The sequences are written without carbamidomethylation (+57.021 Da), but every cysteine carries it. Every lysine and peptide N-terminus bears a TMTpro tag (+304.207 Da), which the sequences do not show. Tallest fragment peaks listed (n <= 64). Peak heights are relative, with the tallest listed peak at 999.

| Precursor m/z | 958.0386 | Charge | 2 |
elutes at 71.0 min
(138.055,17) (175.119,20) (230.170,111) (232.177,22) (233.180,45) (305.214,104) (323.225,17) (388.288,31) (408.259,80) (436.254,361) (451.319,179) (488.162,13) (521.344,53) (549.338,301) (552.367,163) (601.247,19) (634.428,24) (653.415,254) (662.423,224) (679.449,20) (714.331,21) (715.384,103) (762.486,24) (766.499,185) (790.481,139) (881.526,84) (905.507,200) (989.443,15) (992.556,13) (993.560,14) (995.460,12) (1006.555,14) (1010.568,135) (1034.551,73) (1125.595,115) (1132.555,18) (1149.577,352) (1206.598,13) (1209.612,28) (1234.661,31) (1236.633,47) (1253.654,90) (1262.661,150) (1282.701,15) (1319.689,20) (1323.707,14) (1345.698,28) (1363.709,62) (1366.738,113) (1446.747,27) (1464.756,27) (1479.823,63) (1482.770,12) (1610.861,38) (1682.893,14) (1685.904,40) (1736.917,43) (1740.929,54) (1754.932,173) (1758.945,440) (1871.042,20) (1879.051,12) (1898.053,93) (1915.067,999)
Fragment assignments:
m/z 305.214: whole tag
m/z 408.259: a1
m/z 436.254: b1
m/z 451.319: y1
m/z 488.162: int(QDED)
m/z 521.344: a2
m/z 549.338: b2
m/z 552.367: y2
m/z 634.428: a3
m/z 653.415: y3
m/z 662.423: b3
m/z 762.486: a4
m/z 766.499: y4
m/z 790.481: b4
m/z 881.526: y5
m/z 905.507: b5
m/z 992.556: y6-H2O
m/z 993.560: y6-H2O isotope
m/z 1006.555: a6
m/z 1010.568: y6
m/z 1034.551: b6
m/z 1125.595: y7
m/z 1132.555: b7-NH3
m/z 1149.577: b7
m/z 1234.661: a8
m/z 1236.633: y8-NH3
m/z 1253.654: y8
m/z 1262.661: b8
m/z 1345.698: b9-H2O
m/z 1363.709: b9
m/z 1366.738: y9
m/z 1446.747: b10-H2O
m/z 1464.756: b10
m/z 1479.823: y10
m/z 1915.067: prec
Peptide call: MILQDEDITTK (99%)
Formula: C71[13C]14H145N15[15N]4O27S; Monoisotopic mass: 1914.0629 Da; Bond coverage: 10 of 10; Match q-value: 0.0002

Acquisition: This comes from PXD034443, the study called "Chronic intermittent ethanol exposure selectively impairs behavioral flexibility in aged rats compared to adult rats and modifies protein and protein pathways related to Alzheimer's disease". The analysed material came from Rattus norvegicus. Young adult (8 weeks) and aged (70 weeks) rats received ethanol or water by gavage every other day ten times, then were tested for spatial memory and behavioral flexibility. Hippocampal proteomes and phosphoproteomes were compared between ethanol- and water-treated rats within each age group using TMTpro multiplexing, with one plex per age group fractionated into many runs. Experimental condition: material: hippocampus; time: young adult (8 weeks old at start); tmt mix: ethanol gavage and water gavage rats; fraction: 24. Digest: trypsin. Spectra were acquired on Q Exactive HF.